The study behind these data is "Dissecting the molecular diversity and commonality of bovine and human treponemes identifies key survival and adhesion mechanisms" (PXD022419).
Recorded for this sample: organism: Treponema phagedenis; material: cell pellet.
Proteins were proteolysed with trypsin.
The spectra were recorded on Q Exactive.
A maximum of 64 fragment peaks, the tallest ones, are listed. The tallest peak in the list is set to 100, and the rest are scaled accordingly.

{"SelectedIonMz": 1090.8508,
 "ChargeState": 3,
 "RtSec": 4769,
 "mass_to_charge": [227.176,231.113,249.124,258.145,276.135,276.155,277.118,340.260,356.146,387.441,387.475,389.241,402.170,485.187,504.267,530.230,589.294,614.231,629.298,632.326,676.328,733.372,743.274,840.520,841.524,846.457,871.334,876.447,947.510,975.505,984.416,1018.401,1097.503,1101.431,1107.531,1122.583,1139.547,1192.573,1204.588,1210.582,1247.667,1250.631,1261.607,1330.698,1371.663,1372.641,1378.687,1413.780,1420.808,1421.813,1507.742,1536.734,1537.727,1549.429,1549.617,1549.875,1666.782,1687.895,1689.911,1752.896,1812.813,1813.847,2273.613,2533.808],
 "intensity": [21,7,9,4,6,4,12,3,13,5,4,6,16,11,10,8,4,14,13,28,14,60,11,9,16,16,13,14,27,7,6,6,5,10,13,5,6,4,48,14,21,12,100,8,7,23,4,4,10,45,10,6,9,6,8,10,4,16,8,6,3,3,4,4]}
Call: LLLPEEEEEGAFTFEFQGPC[+57.0215]TITGADLEK
Assignment confidence: 0.99
Monoisotopic mass: 3269.5326 Da
From protein: DNA-directed RNA polymerase subunit alpha (rpoA, A0A0B7GX48)
Protein positions: 103-131
Measured neutral mass: 3269.531 Da
What each peak is: 276.155: y2, 389.241: y3, 504.267: y4, 632.326: y6, 733.372: y7, 846.457: y8, 947.510: y9, 1107.531: y10, 1204.588: y11, 1261.607: y12, 1536.734: y14, 227.176: b2, 340.260: b3, 1139.547: b10, 1210.582: b11, 258.145: y2-H2O, 1371.663: y13-H2O, 1372.641: y13-NH3, 1192.573: b11-H2O, 231.113: internal FT-H2O, 249.124: internal FT, 276.135: internal FQ, 277.118: internal FE, 356.146: internal PEE, 485.187: internal PEEE, 614.231: internal PEEEE, 743.274: internal PEEEEE, 1537.727: y14 isotope